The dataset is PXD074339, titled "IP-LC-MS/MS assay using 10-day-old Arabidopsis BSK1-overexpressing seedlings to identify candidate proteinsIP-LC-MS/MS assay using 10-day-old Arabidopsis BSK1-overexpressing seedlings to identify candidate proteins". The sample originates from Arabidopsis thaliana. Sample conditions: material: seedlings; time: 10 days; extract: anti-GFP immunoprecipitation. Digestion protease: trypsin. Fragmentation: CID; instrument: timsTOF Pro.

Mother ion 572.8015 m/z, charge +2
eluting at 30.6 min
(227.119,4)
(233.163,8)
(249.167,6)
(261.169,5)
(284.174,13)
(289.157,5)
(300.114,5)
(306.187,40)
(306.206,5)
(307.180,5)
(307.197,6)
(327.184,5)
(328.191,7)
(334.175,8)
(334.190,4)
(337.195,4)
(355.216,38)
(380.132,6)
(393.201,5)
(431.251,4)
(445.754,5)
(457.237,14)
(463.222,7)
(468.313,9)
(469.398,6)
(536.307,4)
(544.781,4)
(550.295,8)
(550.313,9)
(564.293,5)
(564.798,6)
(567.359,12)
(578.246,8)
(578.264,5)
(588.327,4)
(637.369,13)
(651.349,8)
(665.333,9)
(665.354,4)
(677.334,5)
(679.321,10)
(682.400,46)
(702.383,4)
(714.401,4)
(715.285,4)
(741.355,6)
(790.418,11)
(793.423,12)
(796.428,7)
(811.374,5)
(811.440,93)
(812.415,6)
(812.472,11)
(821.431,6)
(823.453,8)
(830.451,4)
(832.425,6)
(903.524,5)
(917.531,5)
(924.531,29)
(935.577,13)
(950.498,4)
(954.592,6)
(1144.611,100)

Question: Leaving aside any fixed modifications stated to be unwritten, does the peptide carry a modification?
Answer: Yep: carbamidomethylation on the N-terminus.

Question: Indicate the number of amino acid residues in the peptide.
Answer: 9 residues in total.

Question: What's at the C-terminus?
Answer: It is lysine (K).

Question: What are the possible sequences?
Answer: (cam)-YLEDVIAHK
Match probability: 85%

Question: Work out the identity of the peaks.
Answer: 284.17 -> y2+, 306.19 -> a2+, 328.19 -> internal-DVI, 334.18 -> b2+, 355.22 -> y3+, 463.22 -> b3+, 564.29 -> parent-NH3++, 564.80 -> parent-NH3++ isotope, 567.36 -> y5+, 578.25 -> b4+, 665.35 -> y6-NH3+, 682.40 -> y6+, 790.42 -> b6+, 793.42 -> y7-H2O+, 811.44 -> y7+, 924.53 -> y8+, 1144.61 -> parent+

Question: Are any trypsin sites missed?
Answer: Missed cleavages: none.

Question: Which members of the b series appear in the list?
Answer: b2, b3, b4 and b6.

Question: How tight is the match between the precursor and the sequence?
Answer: From the calculated m/z, 572.8035, an error of -3.5 ppm follows.